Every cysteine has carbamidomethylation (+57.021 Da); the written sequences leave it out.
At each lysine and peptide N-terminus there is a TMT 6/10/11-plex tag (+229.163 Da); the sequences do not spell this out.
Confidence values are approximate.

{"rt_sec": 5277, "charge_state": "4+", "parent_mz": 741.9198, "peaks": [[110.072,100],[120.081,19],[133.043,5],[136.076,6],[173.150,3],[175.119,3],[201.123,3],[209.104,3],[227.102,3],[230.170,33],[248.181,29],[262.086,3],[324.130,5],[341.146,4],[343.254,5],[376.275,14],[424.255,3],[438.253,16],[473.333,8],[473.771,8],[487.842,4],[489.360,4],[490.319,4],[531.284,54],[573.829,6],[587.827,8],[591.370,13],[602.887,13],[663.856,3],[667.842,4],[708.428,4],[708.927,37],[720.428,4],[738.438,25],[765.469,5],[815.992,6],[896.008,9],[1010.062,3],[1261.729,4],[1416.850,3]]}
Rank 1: LFTFHADICTLPDTEKQIK 0.99
Modifications: only the fixed ones
Theoretical neutral mass: 2963.6399 Da
Error: +3.4 ppm
Matched intensity: 84%
Cleavages seen: 15 of 18
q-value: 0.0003
Protein match: Albumin (ALB, P02769)
Position in protein: 529-547
Organism: Bos taurus
Observed mass: 2963.650 Da
Residues whose order the peaks leave open: P12-D13, T14-E15, K16-Q17
Labelled peaks: 110.072 (imm. H), 120.081 (imm. F), 133.043 (imm. C(cam)), 209.104 (int. HA), 230.170 (intact tag), 262.086 (int. CT), 324.130 (int. HAD), 343.254 (b1), 376.275 (y1), 438.253 (b5^2+), 473.771 (b6^2+), 487.842 (y4^2+), 489.360 (y2), 490.319 (b2), 531.284 (b7^2+), 587.827 (b8^2+), 591.370 (b3), 602.887 (y6^2+), 667.842 (b9^2+), 708.927 (y8^2+), 720.428 (b4-H2O), 738.438 (b4), 765.469 (y9^2+), 815.992 (y10^2+), 896.008 (y11^2+), 1010.062 (y13^2+), 1416.850 (y8)

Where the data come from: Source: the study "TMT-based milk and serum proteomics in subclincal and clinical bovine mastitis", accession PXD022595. Sample from Bos taurus. Conditions of this sample: material: serum. Digest: trypsin. Data acquired on Q Exactive.